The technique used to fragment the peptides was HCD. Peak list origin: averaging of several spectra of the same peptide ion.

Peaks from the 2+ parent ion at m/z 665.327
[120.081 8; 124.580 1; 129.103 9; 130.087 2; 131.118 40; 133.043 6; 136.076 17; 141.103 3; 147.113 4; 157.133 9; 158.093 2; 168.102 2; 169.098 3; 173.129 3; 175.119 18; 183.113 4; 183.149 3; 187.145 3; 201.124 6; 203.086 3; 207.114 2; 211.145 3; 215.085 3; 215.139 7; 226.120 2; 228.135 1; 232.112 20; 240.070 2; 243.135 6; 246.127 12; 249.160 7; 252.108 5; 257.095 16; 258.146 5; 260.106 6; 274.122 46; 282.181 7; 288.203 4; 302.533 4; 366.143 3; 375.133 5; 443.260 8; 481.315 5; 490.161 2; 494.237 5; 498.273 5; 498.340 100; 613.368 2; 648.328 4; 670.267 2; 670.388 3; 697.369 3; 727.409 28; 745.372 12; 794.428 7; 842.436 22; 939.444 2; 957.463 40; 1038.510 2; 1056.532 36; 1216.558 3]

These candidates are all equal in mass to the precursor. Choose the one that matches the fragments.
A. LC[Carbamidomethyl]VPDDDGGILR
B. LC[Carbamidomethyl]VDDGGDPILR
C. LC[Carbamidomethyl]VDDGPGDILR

B fits best. Counting the matched b and y ions gives 7 for A, 11 for B and 9 for C.

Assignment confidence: secure, 99%
Ion assignments: 133.043: C(cam) immonium | 158.093: y1-NH3 | 175.119: y1 | 183.149: internal PI-CO | 211.145: internal PI | 232.112: internal C[Carbamidomethyl]V-CO | 246.127: a2 | 260.106: internal C[Carbamidomethyl]V | 274.122: b2 | 288.203: y2 | 375.133: internal C[Carbamidomethyl]VD | 481.315: y4-NH3 | 490.161: internal C[Carbamidomethyl]VDD | 498.340: y4 | 613.368: y5 | 670.388: y6 | 727.409: y7 | 842.436: y8 | 939.444: y9-H2O | 957.463: y9 | 1056.532: y10 | 1216.558: y11